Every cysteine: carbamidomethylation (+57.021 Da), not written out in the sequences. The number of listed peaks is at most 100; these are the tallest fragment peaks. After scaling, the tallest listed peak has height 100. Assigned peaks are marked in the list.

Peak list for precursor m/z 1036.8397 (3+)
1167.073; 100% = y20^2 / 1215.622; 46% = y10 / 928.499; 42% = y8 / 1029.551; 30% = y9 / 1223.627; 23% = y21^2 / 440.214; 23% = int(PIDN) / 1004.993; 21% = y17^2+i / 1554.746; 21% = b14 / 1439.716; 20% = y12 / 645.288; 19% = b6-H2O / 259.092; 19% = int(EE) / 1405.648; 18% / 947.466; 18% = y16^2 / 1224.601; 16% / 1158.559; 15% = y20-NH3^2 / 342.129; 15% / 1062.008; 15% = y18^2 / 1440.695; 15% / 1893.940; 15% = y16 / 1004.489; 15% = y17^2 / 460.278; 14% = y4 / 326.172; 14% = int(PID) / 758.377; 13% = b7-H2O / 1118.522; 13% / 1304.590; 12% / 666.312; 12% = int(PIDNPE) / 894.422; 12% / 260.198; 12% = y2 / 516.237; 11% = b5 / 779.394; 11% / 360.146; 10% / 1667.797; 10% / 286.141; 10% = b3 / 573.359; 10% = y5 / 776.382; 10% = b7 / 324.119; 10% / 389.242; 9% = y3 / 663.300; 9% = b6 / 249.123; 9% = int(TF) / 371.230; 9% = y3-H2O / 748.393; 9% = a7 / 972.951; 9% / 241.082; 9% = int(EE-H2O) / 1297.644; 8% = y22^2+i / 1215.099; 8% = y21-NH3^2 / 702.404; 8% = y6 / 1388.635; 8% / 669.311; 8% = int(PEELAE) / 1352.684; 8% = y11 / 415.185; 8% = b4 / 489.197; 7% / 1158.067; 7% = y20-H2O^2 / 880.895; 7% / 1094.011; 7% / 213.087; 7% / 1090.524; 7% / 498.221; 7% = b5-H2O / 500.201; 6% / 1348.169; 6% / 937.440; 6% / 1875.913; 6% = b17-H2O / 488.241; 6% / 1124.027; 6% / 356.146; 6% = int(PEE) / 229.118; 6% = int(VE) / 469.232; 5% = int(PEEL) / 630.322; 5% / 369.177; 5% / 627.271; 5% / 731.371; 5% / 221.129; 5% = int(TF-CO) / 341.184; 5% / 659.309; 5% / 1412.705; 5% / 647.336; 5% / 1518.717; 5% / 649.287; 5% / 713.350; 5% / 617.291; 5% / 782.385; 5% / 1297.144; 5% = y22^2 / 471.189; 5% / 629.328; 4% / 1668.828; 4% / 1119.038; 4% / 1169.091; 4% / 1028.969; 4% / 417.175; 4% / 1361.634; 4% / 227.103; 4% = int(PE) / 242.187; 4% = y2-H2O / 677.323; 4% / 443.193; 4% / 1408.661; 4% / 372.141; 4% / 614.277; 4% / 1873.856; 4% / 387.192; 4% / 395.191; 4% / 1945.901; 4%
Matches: {"GVEETFLPIDNPEIDSHWTPEELAELK": 0.99}
Monoisotopic mass: 3107.4975 Da
Measured neutral mass: 3107.497 Da

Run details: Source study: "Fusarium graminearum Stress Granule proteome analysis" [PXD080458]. The sample under study is from Fusarium graminearum. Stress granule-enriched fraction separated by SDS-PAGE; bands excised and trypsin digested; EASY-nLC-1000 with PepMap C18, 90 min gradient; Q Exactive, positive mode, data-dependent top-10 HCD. Sample conditions: extract: stress granule-enriched fraction. Proteolysis: trypsin. MS/MS acquired on Q Exactive.